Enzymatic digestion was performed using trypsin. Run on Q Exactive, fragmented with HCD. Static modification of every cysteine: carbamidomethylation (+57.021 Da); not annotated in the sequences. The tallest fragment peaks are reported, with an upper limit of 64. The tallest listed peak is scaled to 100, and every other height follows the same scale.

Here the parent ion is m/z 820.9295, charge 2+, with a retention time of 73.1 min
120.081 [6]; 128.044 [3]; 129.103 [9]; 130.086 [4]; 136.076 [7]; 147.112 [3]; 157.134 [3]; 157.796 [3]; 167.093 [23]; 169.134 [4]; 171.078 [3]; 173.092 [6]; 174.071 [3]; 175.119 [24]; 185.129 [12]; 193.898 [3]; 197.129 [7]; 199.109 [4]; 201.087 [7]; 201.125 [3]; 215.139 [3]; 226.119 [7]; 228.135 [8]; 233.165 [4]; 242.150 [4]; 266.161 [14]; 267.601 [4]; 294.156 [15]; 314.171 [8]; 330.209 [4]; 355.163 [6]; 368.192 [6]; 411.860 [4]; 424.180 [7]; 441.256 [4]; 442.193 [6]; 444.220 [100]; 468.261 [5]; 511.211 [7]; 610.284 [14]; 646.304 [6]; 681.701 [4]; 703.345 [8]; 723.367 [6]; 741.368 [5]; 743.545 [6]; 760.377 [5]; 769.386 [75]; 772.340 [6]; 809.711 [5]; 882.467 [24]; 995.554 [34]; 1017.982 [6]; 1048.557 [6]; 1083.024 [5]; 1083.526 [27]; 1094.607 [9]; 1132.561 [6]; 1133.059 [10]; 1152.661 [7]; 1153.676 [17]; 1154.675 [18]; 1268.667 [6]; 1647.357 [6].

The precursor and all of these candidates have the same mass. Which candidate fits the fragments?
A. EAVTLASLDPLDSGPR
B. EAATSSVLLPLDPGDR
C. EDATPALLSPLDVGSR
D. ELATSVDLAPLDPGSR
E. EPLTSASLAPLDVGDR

B
Ion types: b and y; matched: 2 for A, 9 for B, 1 for C, 2 for D and 1 for E.

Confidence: confident, 99%
Fragment ions:
173.09  a2
175.12  y1
201.09  b2
355.16  b4-H2O
442.19  b5-H2O
444.22  y4
646.30  b7
741.37  b8-H2O
769.39  y7
882.47  y8
995.55  y9
1094.61  y10
1268.67  y12